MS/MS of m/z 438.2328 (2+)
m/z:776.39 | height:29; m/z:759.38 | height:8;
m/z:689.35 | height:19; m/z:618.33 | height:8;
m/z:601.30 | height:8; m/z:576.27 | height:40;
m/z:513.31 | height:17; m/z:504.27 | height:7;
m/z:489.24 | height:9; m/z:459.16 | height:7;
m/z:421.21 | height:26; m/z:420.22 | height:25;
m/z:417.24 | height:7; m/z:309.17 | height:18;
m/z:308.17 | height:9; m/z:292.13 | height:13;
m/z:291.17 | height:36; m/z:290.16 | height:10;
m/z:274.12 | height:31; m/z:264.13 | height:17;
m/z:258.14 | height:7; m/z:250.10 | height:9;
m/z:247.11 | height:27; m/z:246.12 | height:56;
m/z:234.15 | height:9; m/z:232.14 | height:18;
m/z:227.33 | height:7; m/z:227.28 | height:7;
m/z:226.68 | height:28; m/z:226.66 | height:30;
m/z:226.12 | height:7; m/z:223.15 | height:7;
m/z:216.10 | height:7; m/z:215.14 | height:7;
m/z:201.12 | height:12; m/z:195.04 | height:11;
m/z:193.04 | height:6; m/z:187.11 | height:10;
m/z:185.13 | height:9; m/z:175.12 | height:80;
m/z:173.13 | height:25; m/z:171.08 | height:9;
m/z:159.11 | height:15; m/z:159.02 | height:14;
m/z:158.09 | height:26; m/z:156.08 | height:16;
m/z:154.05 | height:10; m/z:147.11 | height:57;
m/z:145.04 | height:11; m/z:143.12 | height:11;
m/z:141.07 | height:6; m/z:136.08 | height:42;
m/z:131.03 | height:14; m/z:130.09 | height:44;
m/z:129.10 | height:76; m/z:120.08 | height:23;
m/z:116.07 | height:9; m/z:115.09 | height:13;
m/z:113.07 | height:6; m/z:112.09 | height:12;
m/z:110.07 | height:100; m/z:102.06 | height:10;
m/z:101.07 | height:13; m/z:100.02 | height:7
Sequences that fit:
1. VSLSQEGR [confident]
PTMs: none
Calculated monoisotopic mass: 874.4508 Da
Precursor mass error: +0.2 ppm
Explained intensity: 22%
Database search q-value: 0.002
Source protein: Cytosolic acyl coenzyme A thioester hydrolase (ACOT7, O00154)
Observed mass: 874.451 Da
Peptide ends: one end was not made by the enzyme
Matched peaks:
m/z:776.39 | height:29 | assignment:y(7); m/z:759.38 | height:8 | assignment:none;
m/z:689.35 | height:19 | assignment:y(6); m/z:618.33 | height:8 | assignment:none;
m/z:601.30 | height:8 | assignment:none; m/z:576.27 | height:40 | assignment:y(5);
m/z:513.31 | height:17 | assignment:none; m/z:504.27 | height:7 | assignment:none;
m/z:489.24 | height:9 | assignment:y(4); m/z:459.16 | height:7 | assignment:none;
m/z:421.21 | height:26 | assignment:none; m/z:420.22 | height:25 | assignment:none;
m/z:417.24 | height:7 | assignment:none; m/z:309.17 | height:18 | assignment:none;
m/z:308.17 | height:9 | assignment:none; m/z:292.13 | height:13 | assignment:none;
m/z:291.17 | height:36 | assignment:none; m/z:290.16 | height:10 | assignment:none;
m/z:274.12 | height:31 | assignment:none; m/z:264.13 | height:17 | assignment:none;
m/z:258.14 | height:7 | assignment:none; m/z:250.10 | height:9 | assignment:none;
m/z:247.11 | height:27 | assignment:none; m/z:246.12 | height:56 | assignment:none;
m/z:234.15 | height:9 | assignment:none; m/z:232.14 | height:18 | assignment:y(2);
m/z:227.33 | height:7 | assignment:none; m/z:227.28 | height:7 | assignment:none;
m/z:226.68 | height:28 | assignment:none; m/z:226.66 | height:30 | assignment:none;
m/z:226.12 | height:7 | assignment:none; m/z:223.15 | height:7 | assignment:none;
m/z:216.10 | height:7 | assignment:none; m/z:215.14 | height:7 | assignment:none;
m/z:201.12 | height:12 | assignment:none; m/z:195.04 | height:11 | assignment:none;
m/z:193.04 | height:6 | assignment:none; m/z:187.11 | height:10 | assignment:b(2);
m/z:185.13 | height:9 | assignment:none; m/z:175.12 | height:80 | assignment:y(1);
m/z:173.13 | height:25 | assignment:none; m/z:171.08 | height:9 | assignment:none;
m/z:159.11 | height:15 | assignment:a(2); m/z:159.02 | height:14 | assignment:none;
m/z:158.09 | height:26 | assignment:y(1)-NH3; m/z:156.08 | height:16 | assignment:none;
m/z:154.05 | height:10 | assignment:none; m/z:147.11 | height:57 | assignment:none;
m/z:145.04 | height:11 | assignment:none; m/z:143.12 | height:11 | assignment:none;
m/z:141.07 | height:6 | assignment:none; m/z:136.08 | height:42 | assignment:none;
m/z:131.03 | height:14 | assignment:none; m/z:130.09 | height:44 | assignment:none;
m/z:129.10 | height:76 | assignment:none; m/z:120.08 | height:23 | assignment:none;
m/z:116.07 | height:9 | assignment:none; m/z:115.09 | height:13 | assignment:none;
m/z:113.07 | height:6 | assignment:none; m/z:112.09 | height:12 | assignment:R-NH3 immonium;
m/z:110.07 | height:100 | assignment:none; m/z:102.06 | height:10 | assignment:E immonium;
m/z:101.07 | height:13 | assignment:Q immonium; m/z:100.02 | height:7 | assignment:none

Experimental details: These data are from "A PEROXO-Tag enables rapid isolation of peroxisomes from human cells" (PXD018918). Source species: Homo sapiens. Sample conditions: strain: HEK293T; material: whole-cell lysate; extract: none (whole-cell digest); pool: Control-PEROXO and HA-PEROXO cells combined, high pH fractionated. The digestion used trypsin. The data come from Q Exactive HF-X.